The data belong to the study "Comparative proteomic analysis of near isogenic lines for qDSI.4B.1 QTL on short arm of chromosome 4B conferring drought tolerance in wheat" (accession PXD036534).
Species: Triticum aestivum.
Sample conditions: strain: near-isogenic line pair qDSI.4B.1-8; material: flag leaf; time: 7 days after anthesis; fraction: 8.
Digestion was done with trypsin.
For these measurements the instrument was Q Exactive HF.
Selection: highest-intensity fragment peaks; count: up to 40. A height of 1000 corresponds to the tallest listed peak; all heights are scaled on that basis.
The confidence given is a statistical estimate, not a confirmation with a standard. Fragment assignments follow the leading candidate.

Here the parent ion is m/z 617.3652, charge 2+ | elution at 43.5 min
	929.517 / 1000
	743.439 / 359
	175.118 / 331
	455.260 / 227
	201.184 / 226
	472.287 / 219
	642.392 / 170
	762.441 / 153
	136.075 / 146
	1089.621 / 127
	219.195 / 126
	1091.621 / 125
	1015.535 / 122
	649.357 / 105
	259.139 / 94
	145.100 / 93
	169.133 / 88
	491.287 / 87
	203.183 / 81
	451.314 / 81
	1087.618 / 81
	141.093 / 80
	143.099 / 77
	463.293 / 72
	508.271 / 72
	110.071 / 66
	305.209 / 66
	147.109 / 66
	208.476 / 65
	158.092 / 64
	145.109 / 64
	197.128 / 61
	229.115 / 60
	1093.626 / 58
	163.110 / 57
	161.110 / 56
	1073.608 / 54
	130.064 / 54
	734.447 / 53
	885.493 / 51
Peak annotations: 175.12 [y1], 472.29 [y4], 642.39 [y6], 743.44 [y7], 491.29 [b1], 649.36 [b3], 762.44 [b4], 158.09 [y1-NH3], 259.14 [y2-NH3], 455.26 [y4-NH3], 463.29 [a1], 734.45 [a4], 305.21 [intact tag]
Peptide call: [iTRAQ8plex]-WTGIPVTR - 99%
Calculated mass: 1232.7184 Da
Precursor mass error: -2.1 ppm
Explained intensity: 38%
Cleavages seen: 5 of 7
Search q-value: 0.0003
Observed mass: 1232.716 Da